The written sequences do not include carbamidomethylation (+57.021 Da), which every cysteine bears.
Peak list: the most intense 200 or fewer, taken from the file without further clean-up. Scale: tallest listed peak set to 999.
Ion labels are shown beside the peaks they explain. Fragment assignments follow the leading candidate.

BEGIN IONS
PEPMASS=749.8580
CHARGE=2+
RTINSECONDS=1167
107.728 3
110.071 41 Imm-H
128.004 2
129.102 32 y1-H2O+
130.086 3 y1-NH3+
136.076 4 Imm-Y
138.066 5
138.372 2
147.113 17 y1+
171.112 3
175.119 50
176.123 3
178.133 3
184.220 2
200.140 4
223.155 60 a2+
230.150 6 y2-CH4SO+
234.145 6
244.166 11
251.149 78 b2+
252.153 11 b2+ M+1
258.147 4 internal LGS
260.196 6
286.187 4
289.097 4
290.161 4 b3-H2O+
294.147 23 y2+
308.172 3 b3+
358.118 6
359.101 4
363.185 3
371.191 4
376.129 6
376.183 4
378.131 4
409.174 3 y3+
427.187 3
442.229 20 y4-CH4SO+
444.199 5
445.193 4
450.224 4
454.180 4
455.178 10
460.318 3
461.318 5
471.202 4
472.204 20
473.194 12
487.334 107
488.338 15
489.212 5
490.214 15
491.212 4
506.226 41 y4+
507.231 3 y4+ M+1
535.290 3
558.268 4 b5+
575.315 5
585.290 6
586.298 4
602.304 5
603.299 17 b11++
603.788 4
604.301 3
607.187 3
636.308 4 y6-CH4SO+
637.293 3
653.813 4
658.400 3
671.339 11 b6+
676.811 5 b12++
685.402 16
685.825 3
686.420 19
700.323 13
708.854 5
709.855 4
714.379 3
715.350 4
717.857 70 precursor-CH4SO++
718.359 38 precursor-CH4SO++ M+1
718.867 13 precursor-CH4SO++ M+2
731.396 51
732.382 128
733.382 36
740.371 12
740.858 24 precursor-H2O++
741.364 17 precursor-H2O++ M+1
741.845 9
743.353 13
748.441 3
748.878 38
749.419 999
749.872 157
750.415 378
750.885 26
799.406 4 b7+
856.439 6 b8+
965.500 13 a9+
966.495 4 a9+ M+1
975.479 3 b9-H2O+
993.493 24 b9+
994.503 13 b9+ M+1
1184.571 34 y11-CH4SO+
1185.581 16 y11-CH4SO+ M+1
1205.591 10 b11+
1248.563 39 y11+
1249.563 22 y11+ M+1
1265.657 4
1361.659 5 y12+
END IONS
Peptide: HLGSYLQGHPDM(+15.99)K
Assignment confidence: confident, 99%
Alternative assignments: none close
Formula: C65H99N19O20S
Theoretical neutral mass: 1497.7034 Da
Explained intensity: 24%
Precursor neutral mass: 1497.701 Da
Order not fixed by the main ion series: S4-Y5

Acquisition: enzyme=trypsin.